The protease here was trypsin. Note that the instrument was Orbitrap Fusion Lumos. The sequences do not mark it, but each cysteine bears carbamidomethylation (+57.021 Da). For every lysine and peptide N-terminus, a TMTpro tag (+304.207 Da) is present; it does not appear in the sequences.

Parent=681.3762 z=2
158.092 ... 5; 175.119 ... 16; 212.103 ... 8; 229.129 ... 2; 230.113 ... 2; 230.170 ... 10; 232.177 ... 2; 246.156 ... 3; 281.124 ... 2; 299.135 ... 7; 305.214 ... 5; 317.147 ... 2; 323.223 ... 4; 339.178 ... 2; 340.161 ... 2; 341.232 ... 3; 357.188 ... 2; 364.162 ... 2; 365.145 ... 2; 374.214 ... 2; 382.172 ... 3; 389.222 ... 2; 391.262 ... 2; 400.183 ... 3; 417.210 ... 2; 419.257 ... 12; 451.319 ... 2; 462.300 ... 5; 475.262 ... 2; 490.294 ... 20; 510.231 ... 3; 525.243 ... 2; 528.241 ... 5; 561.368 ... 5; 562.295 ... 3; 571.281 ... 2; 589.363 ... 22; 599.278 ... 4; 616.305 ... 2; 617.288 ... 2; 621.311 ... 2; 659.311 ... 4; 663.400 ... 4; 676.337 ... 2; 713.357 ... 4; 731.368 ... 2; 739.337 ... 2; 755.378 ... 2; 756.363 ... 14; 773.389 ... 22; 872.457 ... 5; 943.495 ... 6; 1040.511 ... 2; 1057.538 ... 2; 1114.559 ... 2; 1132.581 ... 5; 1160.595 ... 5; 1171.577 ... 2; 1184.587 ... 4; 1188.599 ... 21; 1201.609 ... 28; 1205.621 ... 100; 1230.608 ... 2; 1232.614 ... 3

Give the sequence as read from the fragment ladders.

The precursor at m/z 681.3762, charge 2+, has a neutral mass of 1360.738 Da.

y ions read from the C-terminal end; the starting point is water plus a proton (19.018):
y1 175.119: +156.101 = R
y2 246.156: +71.037 = A
y3 374.214: +128.058 = Q
y4 475.262: +101.048 = T
y5 562.295: +87.033 = S
y6 676.337: +114.042 = N
y7 773.389: +97.052 = P
y8 872.457: +99.068 = V
y9 943.495: +71.038 = A
From the final y ion to the whole peptide (MH+): 418.25 = N with the terminal +304.21

b series from the N-terminal end, starting value H+ (1.007):
b1 419.257: +418.250 = N with the terminal +304.21
b2 490.294: +71.037 = A
b3 589.363: +99.069 = V

Answer: the peptide is NAVPNSTQAR, with calculated mass 1360.738 Da.

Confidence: confident
Annotated peaks: 773.389 is y7, 589.363 is b3, 490.294 is b2, 175.119 is y1, 756.363 is y7-NH3, 419.257 is b1, 299.135 is int. PNS, 943.495 is y9, 561.368 is a3, 528.241 is int. PNSTQ, 305.214 is tag ion, 462.300 is a2, 872.457 is y8, 158.092 is y1-NH3, 599.278 is int. PNSTQA, 659.311 is y6-NH3, 246.156 is y2, 562.295 is y5, 400.183 is int. PNST, 281.124 is int. PNS-H2O, 229.129 is y2-NH3, 357.188 is y3-NH3, 475.262 is y4, 391.262 is a1, 374.214 is y3, 676.337 is y6, 755.378 is y7-H2O, 317.147 is int. STQ